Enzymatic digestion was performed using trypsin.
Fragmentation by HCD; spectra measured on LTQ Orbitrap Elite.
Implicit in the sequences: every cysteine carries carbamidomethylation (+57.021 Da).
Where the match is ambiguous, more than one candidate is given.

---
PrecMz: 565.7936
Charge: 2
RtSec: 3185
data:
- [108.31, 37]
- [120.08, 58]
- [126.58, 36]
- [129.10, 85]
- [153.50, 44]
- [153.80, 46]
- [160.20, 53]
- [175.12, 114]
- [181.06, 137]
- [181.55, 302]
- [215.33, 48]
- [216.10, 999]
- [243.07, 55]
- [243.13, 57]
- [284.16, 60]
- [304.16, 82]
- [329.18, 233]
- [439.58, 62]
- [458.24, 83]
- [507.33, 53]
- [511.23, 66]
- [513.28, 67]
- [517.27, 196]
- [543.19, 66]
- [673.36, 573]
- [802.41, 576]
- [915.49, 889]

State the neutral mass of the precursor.
1129.573 Da, the result of (m/z minus 1.00728) times 2.

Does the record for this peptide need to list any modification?
No, none.

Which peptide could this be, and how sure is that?
SQLEGVNVER (confidence 99%)

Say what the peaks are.
y1 at 175.12; y2 at 304.16; y4 at 517.27; y6 at 673.36; y7 at 802.41; y8 at 915.49; b2 at 216.10; b3 at 329.18; y9-H2O++ at 513.28; internal-LE at 243.13